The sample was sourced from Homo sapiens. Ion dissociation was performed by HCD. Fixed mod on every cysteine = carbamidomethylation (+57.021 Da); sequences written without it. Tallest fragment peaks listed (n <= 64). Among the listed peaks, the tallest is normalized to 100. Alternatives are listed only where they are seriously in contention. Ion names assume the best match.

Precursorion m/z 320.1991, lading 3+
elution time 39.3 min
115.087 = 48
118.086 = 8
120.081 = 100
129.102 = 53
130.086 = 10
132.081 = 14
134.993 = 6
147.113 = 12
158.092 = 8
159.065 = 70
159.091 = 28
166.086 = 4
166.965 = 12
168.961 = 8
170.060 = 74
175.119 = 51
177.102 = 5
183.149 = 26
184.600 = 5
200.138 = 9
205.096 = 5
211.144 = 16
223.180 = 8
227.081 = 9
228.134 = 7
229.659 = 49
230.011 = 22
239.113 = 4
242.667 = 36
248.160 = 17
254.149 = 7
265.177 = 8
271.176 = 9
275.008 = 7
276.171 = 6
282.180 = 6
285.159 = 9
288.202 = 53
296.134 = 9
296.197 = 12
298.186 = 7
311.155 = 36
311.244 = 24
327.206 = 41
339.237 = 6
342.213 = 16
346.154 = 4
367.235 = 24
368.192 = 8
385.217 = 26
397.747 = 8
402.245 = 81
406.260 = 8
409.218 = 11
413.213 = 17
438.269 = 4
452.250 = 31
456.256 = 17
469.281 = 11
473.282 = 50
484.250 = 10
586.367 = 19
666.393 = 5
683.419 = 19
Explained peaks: {"175.119": "y1", "288.202": "y2", "402.245": "y3", "473.282": "y4", "586.367": "y5", "683.419": "y6", "342.213": "y6(2+)", "406.260": "y7(2+)", "276.171": "b2", "158.092": "y1-17", "271.176": "y2-17", "385.217": "y3-17", "456.256": "y4-17", "666.393": "y6-17", "397.747": "y7-17(2+)", "469.281": "b4-17", "282.180": "int PLA", "339.237": "int KPL", "120.081": "immonium F"}
Leading candidate: FKPLANLR
Reliability: 0.99
Backbone bonds with an ion: 7 of 7
Protein: Leucine-rich repeat neuronal protein 1 (LRRN1, Q6UXK5)
Residues: 211-218
Order not shown by the fragments: none